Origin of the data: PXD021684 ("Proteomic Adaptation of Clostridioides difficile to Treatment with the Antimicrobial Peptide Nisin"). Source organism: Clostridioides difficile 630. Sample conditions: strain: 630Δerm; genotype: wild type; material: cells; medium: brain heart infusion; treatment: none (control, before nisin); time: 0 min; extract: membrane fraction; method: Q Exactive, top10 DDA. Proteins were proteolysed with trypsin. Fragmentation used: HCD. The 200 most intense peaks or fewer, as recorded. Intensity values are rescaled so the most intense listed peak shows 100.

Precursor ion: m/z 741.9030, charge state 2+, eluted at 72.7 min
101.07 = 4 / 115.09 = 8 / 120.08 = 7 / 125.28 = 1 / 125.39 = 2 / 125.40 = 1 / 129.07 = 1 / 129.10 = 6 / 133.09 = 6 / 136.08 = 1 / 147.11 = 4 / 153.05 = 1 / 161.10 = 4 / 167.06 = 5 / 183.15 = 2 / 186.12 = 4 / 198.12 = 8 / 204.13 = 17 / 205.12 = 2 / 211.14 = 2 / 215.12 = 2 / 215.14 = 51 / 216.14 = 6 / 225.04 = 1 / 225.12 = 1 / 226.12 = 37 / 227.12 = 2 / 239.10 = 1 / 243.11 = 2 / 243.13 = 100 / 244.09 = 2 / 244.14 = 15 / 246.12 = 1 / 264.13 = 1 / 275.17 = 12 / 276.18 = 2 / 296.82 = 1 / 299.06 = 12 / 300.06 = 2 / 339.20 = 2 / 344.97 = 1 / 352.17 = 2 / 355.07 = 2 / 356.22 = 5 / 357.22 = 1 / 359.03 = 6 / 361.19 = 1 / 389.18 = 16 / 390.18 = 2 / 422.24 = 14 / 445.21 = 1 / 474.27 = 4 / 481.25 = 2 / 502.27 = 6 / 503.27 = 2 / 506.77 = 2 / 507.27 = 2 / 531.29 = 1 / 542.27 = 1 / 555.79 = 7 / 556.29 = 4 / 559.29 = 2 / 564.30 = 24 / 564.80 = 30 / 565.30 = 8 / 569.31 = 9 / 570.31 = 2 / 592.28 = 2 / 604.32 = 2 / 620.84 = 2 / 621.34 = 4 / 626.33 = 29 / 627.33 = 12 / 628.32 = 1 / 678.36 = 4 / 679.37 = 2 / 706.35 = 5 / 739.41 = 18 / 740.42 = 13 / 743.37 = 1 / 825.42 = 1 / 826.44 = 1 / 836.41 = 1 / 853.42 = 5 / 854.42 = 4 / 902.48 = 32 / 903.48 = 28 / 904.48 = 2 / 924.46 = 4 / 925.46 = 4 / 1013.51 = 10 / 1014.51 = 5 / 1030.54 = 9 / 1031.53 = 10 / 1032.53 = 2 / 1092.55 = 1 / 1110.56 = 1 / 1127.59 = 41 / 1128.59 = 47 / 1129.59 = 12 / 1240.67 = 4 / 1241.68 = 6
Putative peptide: IELPQYLGFFAGK, probability 0.99
Mods: none
Elemental formula: C73H107N15O18
Calculated monoisotopic mass: 1481.7919 Da
Precursor error: -0.3 ppm
Bond coverage: 11 of 12
Protein match: PTS system, glucose-specific IIBC component (ptsG-BC, Q183A0)
Location: 153-165
Protein's organism: Clostridioides difficile
Order not fixed by the main ion series: I1-E2
Assignments: immonium Q (101.07), immonium F (120.08), internal AG (129.07), y1-H2O (129.10), immonium Y (136.08), y1 (147.11), internal LP-CO (183.15), y2-H2O (186.12), internal PQ-CO (198.12), y2 (204.13), internal LP (211.14), a2 (215.14), a2 isotope (216.14), b2-H2O (225.12), internal PQ (226.12), internal PQ isotope (227.12), b2 (243.13), b2 isotope (244.14), y3 (275.17), y3 isotope (276.18), internal LPQ (339.20), internal GFF (352.17), b3 (356.22), b3 isotope (357.22), internal PQY (389.18), internal PQY isotope (390.18), y4 (422.24), internal YLGF (481.25), internal LPQY (502.27), internal LPQY isotope (503.27), y10-NH3++ (555.79), y10-NH3++ isotope (556.29), internal PQYLG (559.29), y10++ (564.30), y10++ isotope (564.80), y10++ 2nd isotope (565.30), y5 (569.31), y5 isotope (570.31), y11++ (620.84), y6 (626.33), y6 isotope (627.33), internal PQYLGF (706.35), y7 (739.41), y7 isotope (740.42), y8 (902.48), y8 isotope (903.48), y8 2nd isotope (904.48), y9-NH3 (1013.51), y9-NH3 isotope (1014.51), y9 (1030.54), y10-NH3 (1110.56), y10 (1127.59), y10 isotope (1128.59), y10 2nd isotope (1129.59), y11 (1240.67), y11 isotope (1241.68)